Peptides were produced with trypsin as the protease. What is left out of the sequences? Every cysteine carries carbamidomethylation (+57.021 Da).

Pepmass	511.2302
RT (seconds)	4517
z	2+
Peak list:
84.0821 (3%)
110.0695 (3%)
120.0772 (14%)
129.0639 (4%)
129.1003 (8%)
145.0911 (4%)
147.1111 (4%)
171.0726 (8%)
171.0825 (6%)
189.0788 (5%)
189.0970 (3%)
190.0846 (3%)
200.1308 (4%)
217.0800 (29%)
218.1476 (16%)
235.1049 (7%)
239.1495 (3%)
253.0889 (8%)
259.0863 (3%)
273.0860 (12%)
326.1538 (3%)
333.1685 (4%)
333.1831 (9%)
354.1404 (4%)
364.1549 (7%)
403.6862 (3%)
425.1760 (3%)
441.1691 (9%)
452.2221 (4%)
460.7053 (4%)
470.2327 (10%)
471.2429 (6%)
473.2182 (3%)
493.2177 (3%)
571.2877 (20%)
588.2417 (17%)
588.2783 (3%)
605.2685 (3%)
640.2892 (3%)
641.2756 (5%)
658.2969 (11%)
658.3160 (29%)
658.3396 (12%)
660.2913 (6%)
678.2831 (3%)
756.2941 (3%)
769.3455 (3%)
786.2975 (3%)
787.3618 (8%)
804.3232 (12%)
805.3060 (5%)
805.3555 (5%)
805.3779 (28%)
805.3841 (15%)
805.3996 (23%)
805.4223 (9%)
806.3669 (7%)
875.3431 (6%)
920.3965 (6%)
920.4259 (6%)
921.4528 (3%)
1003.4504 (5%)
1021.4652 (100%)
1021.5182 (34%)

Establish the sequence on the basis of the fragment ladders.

The precursor m/z of 511.2302 at charge 2+ translates to a neutral mass of 1020.446 Da.

With water plus a proton (19.018) as the starting point, the y ladder from the C-terminus reads:
y1 147.1111: +128.0933 = K
y2 218.1476: +71.0365 = A
y3 333.1831: +115.0355 = D
y4 470.2327: +137.0496 = H
y5 571.2877: +101.0550 = T
y6 658.3160: +87.0283 = S
y7 805.3841: +147.0681 = F
y8 920.3965: +115.0124 = D
Remaining mass between the last y ion and MH+: 101.06 = T

Start at 1.007 (a proton) and follow the b series from the N-terminus:
b2 217.0800: +216.0727 = a gap, perhaps D + T, or E + S
b3 364.1549: +147.0749 = F
b ion 804.3232: +440.1683 = a gap that this step does not resolve
b ion 875.3431: +71.0199 = A
From: last b ion; to: whole peptide (MH+ - H2O); difference: 128.10 = K

Spectrum assigned to TDFSTHDAK (calc. 1020.451 Da).

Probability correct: 99%
Labelled peaks: H immonium = 110.0695, F immonium = 120.0772, y1-H2O = 129.1003, y1 = 147.1111, b2 = 217.0800, y2 = 218.1476, y3 = 333.1831, internal THD = 354.1404, b3 = 364.1549, internal THDA = 425.1760, internal STHD = 441.1691, y4-H2O = 452.2221, y8^2 = 460.7053, y4 = 470.2327, y5 = 571.2877, y6-H2O = 640.2892, y6-NH3 = 641.2756, y6 = 658.3160, b7-H2O = 786.2975, y7-H2O = 787.3618, b7 = 804.3232, y7 = 805.3841, b8 = 875.3431, y8 = 920.3965